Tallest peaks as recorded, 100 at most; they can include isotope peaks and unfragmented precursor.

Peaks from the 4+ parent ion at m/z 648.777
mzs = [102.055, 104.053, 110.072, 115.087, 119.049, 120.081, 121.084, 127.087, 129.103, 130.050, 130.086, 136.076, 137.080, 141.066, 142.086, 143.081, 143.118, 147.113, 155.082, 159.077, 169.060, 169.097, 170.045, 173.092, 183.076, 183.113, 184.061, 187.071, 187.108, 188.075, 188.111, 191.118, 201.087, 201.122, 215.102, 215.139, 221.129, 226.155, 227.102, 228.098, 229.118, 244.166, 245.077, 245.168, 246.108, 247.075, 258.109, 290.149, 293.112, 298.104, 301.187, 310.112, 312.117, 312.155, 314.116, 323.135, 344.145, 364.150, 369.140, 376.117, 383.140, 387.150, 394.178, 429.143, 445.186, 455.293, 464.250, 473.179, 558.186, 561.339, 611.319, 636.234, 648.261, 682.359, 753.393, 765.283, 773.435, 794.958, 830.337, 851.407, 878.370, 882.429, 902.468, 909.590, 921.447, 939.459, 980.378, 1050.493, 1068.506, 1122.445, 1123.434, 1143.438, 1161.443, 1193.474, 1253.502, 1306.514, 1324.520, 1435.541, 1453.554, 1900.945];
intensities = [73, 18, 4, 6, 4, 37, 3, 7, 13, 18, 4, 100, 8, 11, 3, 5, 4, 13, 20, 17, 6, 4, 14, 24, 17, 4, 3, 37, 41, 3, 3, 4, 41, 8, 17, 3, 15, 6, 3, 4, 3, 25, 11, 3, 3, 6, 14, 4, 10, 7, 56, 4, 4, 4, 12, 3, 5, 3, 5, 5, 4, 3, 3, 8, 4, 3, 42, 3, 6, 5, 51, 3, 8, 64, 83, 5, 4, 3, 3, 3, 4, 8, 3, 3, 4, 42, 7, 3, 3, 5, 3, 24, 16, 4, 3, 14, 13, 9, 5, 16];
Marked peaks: 147.113 -> y1; 244.166 -> y2; 301.187 -> y3; 464.250 -> y4; 611.319 -> y5; 682.359 -> y6; 753.393 -> y7; 882.429 -> y8; 939.459 -> y9; 1068.506 -> y10; 201.087 -> b2; 1161.443 -> b10; 1324.520 -> b11; 1453.554 -> b12; 129.103 -> y1-H2O; 130.086 -> y1-NH3; 226.155 -> y2-H2O; 921.447 -> y9-H2O; 1050.493 -> y10-H2O; 183.076 -> b2-H2O; 314.116 -> b3-H2O; 429.143 -> b4-H2O; 558.186 -> b5-H2O; 980.378 -> b9-H2O; 1143.438 -> b10-H2O; 1306.514 -> b11-H2O; 1435.541 -> b12-H2O; 102.055 -> a1; 173.092 -> a2; 115.087 -> internal AA-CO; 127.087 -> internal GP-CO; 143.081 -> internal AA; 155.082 -> internal GP; 159.077 -> internal EG-CO; 169.060 -> internal EG-H2O; 187.071 -> internal EG; 245.077 -> internal DE; 247.075 -> internal MD; 258.109 -> internal AEG; 290.149 -> internal AAF; 293.112 -> internal YE; 310.112 -> internal GHD; 364.150 -> internal YEA; 376.117 -> internal MDE; 387.150 -> internal EAEG; 473.179 -> internal GHDY; 104.053 -> imm. M; 110.072 -> imm. H; 120.081 -> imm. F; 136.076 -> imm. Y; 121.084 -> imm. F isotope; 137.080 -> imm. Y isotope; 188.075 -> internal EG isotope; 245.168 -> y2 isotope
Sequences that fit:
1. EAMDEIGHDYYEAEGEAAFYGPK	99%
Chemical formula: C115H158N26O41S | Calculated mass: 2591.0798 Da | Share of listed intensity explained: 78% | Bonds covered: 14 of 22 | Protein match: Threonine--tRNA ligase 1 (thrS, P18255) | Residues: 451-473 | Taxon: Bacillus subtilis | Precursor neutral mass: 2591.079 Da | Residues whose order the peaks leave open: E1-A2, M3-Y10

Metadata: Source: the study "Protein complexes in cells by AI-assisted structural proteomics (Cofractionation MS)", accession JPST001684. Sample species: Bacillus subtilis subsp. subtilis str. 168. The digestion used trypsin. The data come from Q Exactive.